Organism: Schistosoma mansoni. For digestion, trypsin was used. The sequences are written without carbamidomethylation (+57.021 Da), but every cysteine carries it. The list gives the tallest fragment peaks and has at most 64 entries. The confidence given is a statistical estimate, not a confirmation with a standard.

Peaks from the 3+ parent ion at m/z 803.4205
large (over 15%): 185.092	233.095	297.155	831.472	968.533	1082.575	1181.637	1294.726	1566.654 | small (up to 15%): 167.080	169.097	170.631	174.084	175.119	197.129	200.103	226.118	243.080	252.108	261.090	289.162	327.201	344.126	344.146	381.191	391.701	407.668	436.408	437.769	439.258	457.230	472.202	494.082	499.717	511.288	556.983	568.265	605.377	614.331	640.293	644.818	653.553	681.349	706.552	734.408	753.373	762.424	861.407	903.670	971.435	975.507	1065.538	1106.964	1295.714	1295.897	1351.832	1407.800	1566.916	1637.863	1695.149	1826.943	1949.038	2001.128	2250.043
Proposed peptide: EMTPAQIDDILVNHPEIVFAR
Certainty: probable
Other contenders: -
Mods: none; Formula: C107H170N28O33S; Calculated mass: 2407.2206 Da; Precursor mass error: +7.9 ppm; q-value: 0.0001; Source protein: Sodium/potassium-transporting ATPase subunit alpha (G4VGA5)
Peak identities: 169.10 [internal PA]; 175.12 [y1]; 200.10 [internal AQ]; 233.10 [a2]; 243.08 [b2-18]; 252.11 [internal NH]; 261.09 [b2]; 297.16 [internal PAQ]; 327.20 [internal LVN]; 344.13 [b3-18]; 344.15 [internal IDD]; 439.26 [internal PEIV]; 457.23 [internal IDDI]; 472.20 [internal QIDD]; 605.38 [y5]; 640.29 [internal PAQIDD]; 831.47 [y7]; 968.53 [y8]; 1065.54 [y9-17]; 1082.58 [y9]; 1181.64 [y10]; 1294.73 [y11]; 1407.80 [y12]; 1637.86 [y14]